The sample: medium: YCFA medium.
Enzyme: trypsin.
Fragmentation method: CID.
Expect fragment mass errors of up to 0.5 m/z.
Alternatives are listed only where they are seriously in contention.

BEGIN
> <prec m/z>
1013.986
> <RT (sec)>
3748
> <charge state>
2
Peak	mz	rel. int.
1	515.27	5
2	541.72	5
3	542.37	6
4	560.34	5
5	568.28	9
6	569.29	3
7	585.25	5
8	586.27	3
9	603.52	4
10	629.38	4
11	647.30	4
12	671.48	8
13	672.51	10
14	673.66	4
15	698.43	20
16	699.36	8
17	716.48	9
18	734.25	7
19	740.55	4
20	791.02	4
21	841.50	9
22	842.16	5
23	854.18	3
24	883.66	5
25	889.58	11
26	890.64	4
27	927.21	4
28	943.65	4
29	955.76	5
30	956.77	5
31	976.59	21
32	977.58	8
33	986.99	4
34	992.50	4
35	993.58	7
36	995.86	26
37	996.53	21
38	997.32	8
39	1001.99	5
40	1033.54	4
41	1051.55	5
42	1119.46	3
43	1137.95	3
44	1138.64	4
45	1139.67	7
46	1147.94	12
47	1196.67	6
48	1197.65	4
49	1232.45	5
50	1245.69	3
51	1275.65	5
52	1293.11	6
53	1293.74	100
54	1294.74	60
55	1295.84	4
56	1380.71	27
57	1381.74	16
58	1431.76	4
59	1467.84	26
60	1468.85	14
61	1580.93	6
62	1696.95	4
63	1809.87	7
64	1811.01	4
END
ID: DMVTLSSPGYSGSDDALIAK
Chance of being right: 99%
Mods: none; Formula: C86H139N21O33S; Calculated monoisotopic mass: 2025.9565 Da; Bond coverage: 11 of 19; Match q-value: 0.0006; Protein's organism: Butyrivibrio fibrisolvens
Identified fragments: b5-H2O 542.37, b5 560.34, b6-H2O 629.38, b7-H2O 716.48, y16++ 791.02, y17++ 841.50, y9 889.58, y9 M+1 890.64, y10 976.59, y10 M+1 977.58, b10-H2O 1033.54, b10 1051.55, b11 1138.64, y11 1139.67, y12 1196.67, y12 M+1 1197.65, y13-H2O 1275.65, y13 1293.74, y13 M+1 1294.74, y14 1380.71, y14 M+1 1381.74, y15 1467.84, y15 M+1 1468.85, y16 1580.93, b17 1696.95, b18 1809.87, b18 M+1 1811.01